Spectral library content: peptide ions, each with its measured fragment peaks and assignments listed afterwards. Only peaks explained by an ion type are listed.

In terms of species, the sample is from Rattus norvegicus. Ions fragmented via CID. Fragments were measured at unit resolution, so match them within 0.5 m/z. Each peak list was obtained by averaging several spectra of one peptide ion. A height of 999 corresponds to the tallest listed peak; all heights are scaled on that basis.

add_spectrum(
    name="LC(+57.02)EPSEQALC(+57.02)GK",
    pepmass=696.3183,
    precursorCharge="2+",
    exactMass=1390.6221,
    msms={204.13: (23, "y2"), 246.13: (27, "a2"), 257.10: (31, "b2-NH3"), 274.13: (168, "b2"), 364.17: (57, "y3"), 403.17: (155, "b3"), 477.27: (41, "y4"), 548.30: (44, "y5"), 676.37: (45, "y6"), 716.30: (14, "b6"), 805.40: (25, "y7"), 844.33: (16, "b7"), 892.40: (46, "y8"), 915.40: (27, "b8"), 971.47: (33, "y9-H2O"), 989.47: (999, "y9"), 1028.50: (22, "b9"), 1100.50: (93, "y10-H2O"), 1118.50: (435, "y10")}
)
Chance of being right: 99%

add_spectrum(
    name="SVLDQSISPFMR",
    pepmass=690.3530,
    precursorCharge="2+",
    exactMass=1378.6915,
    msms={70.07: (208, "P immonium"), 72.07: (278, "V immonium"), 86.10: (999, "L/I immonium"), 104.07: (56, "M immonium"), 120.07: (205, "F immonium"), 157.10: (55, "y1-H2O"), 159.10: (702, "a2"), 175.10: (166, "y1"), 187.10: (519, "b2"), 289.10: (54, "y2-NH3"), 300.17: (65, "b3"), 474.23: (69, "y8-H2O²⁺"), 533.23: (52, "y4-NH3"), 550.27: (219, "y4"), 551.27: (68, "y4 13C"), 637.30: (405, "y5"), 638.30: (126, "y5 13C"), 750.40: (192, "y6"), 751.40: (77, "y6 13C"), 837.43: (254, "y7"), 838.43: (103, "y7 13C"), 948.47: (85, "y8-NH3"), 965.47: (136, "y8"), 966.50: (52, "y8 13C"), 1080.53: (152, "y9"), 1081.53: (64, "y9 13C"), 1193.60: (79, "y10")}
)
Chance of being right: 99%

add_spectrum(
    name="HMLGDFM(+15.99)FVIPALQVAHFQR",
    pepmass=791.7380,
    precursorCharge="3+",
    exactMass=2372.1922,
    msms={175.13: (13, "y1"), 269.13: (78, "b2"), 364.23: (31, "b3-H2O"), 382.23: (29, "b3"), 424.70: (136, "b7²⁺"), 443.27: (22, "y7²⁺"), 450.27: (51, "y3"), 498.23: (115, "b8²⁺"), 499.80: (41, "y8²⁺"), 509.33: (31, "y13³⁺"), 547.77: (95, "b9²⁺"), 554.30: (45, "b5"), 583.83: (383, "y10²⁺"), 587.33: (98, "y4"), 604.33: (39, "b10²⁺"), 658.37: (155, "y5"), 683.40: (59, "b6-H2O"), 701.33: (93, "b6"), 757.50: (117, "y6"), 848.47: (283, "b7"), 885.53: (149, "y7"), 995.47: (288, "b8"), 1069.67: (83, "y9"), 1094.53: (327, "b9"), 1149.70: (41, "y10-NH3"), 1166.70: (999, "y10"), 1207.63: (248, "b10"), 1279.77: (139, "y11")}
)
Chance of being right: 99%

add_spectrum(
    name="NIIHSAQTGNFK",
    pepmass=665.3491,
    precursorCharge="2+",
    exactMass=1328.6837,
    msms={110.07: (71, "H immonium"), 147.13: (20, "y1"), 200.17: (308, "a2"), 228.17: (357, "b2"), 294.20: (59, "y2"), 313.23: (14, "a3"), 324.20: (23, "b3-NH3"), 341.23: (160, "b3"), 391.20: (41, "y3-NH3"), 408.27: (34, "y3"), 433.30: (35, "b8²⁺"), 450.33: (38, "a4"), 465.23: (89, "y4"), 478.27: (212, "b4"), 479.27: (35, "b4 13C"), 486.27: (115, "y9-H2O²⁺"), 495.27: (466, "y9²⁺"), 542.80: (178, "y10-H2O²⁺"), 551.80: (603, "y10²⁺"), 565.30: (79, "b5"), 566.30: (151, "y5"), 618.37: (32, "b6-H2O"), 636.40: (43, "b6"), 677.40: (46, "y6-NH3"), 694.37: (108, "y6"), 765.50: (279, "y7"), 852.47: (841, "y8"), 865.63: (34, "b8"), 972.50: (122, "y9-NH3"), 989.60: (999, "y9"), 1036.60: (98, "b10"), 1102.60: (432, "y10"), 1183.70: (75, "b11")}
)
Chance of being right: 99%